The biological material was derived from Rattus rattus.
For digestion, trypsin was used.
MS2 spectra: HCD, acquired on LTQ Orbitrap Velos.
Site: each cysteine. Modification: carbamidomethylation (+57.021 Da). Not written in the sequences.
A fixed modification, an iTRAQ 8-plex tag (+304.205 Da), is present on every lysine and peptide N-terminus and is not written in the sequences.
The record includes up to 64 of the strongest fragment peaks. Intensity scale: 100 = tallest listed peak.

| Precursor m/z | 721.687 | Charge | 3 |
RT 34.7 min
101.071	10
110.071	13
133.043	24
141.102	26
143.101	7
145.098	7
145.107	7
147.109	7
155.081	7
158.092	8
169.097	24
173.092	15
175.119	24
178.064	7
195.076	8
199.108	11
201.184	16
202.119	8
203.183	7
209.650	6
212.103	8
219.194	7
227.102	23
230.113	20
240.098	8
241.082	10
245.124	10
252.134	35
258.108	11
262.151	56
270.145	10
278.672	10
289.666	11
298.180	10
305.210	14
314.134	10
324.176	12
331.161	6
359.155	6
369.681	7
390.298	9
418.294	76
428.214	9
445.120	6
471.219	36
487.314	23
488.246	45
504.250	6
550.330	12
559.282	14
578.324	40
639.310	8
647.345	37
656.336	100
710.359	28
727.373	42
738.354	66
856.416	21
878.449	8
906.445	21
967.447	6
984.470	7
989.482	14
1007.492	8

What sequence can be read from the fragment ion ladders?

The precursor, m/z 721.687 with charge state 3+, has neutral mass 2162.039 Da.

Here is the y series, read from the C-terminus and starting from water plus a proton (19.018):
y1 175.119: +156.101 = R
y2 262.151: +87.032 = S
y4 488.246: +226.095 = a gap that could be E + P
y5 559.282: +71.036 = A
y6 656.336: +97.054 = P
y7 727.373: +71.037 = A
y8 856.416: +129.043 = E
y9 984.470: +128.054 = Q
Going from the last y ion to the whole peptide (MH+): 1178.58 = an unassigned stretch

From the N-terminus, the b series, with one proton (1.007) as its origin:
b1 418.294: +417.287 = L/I with the terminal +304.21
b2 578.324: +160.030 = C(+57.02)
b3 738.354: +160.030 = C(+57.02)
b5 906.445: +168.091 = a gap that could be A + P
b6 1007.492: +101.047 = T

Given the precursor mass, the b ion at 1007.492 and the y ion at 984.470 break bonds that are 172.09 apart: a gap that could be A + T

Result: LCC[168.091 Da]T[172.09 Da]QEAPA[226.095 Da]SR, incomplete where a mass is shown. Leu and Ile weigh the same, so both are written L.

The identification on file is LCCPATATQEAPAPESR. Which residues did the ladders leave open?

PA accounts for the 168.091 gap (calc. 168.090).
AT accounts for the 172.09 gap (calc. 172.085).
PE accounts for the 226.095 gap (calc. 226.095).
Calculated mass 2162.040 Da; observed 2162.039 Da.

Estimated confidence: 99%
Marked peaks: Q immonium (101.071) | C(cam) immonium (133.043) | int PA-CO (141.102) | int AT-CO (145.098) | int AT-H2O (155.081) | y1-NH3 (158.092) | int PA (169.097) | int AT (173.092) | y1 (175.119) | int PE-CO (199.108) | int TQ-CO (202.119) | int TQ-H2O (212.103) | int PE (227.102) | int TQ (230.113) | int QE-H2O (240.098) | y2-NH3 (245.124) | int PAT-H2O (252.134) | int QE (258.108) | y2 (262.151) | int PAT (270.145) | cleaved tag (305.210) | int PES (314.134) | int TQE (359.155) | a1 (390.298) | b1 (418.294) | y4-NH3 (471.219) | y4 (488.246) | a2 (550.330) | y5 (559.282) | b2 (578.324) | y6-NH3 (639.310) | y6 (656.336) | a3 (710.359) | y7 (727.373) | b3 (738.354) | y8 (856.416) | a5 (878.449) | b5 (906.445) | y9-NH3 (967.447) | y9 (984.470) | b6-H2O (989.482) | b6 (1007.492)